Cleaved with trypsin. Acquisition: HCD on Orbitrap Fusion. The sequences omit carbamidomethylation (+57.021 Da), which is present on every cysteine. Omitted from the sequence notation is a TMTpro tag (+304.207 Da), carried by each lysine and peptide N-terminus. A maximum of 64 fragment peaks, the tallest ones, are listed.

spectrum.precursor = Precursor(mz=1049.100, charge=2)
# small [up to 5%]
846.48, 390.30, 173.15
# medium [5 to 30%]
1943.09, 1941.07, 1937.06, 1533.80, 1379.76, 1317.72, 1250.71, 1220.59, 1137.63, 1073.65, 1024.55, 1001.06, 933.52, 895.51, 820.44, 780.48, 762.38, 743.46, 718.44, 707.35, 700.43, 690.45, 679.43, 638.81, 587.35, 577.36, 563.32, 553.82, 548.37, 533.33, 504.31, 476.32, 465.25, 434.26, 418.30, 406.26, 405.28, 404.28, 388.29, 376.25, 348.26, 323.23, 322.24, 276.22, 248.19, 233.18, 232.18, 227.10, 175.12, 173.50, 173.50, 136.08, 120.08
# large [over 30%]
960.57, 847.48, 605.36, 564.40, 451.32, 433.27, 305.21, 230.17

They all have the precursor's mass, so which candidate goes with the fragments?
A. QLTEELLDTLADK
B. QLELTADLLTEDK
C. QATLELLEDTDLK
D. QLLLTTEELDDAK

Candidate C, QATLELLEDTDLK. A count of matched b and y ions gives 2 for A, 4 for B, 18 for C and 2 for D.

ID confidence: 99%
Marked peaks: 305.21 -> whole tag; 405.28 -> a1; 433.27 -> b1; 451.32 -> y1; 476.32 -> a2; 504.31 -> b2; 564.40 -> y2; 577.36 -> a3; 587.35 -> b3-H2O; 605.36 -> b3; 679.43 -> y3; 690.45 -> a4; 700.43 -> b4-H2O; 718.44 -> b4; 780.48 -> y4; 847.48 -> b5; 895.51 -> y5; 960.57 -> b6; 1024.55 -> y6; 1073.65 -> b7; 1137.63 -> y7; 1250.71 -> y8; 1317.72 -> b9; 1379.76 -> y9; 1533.80 -> b11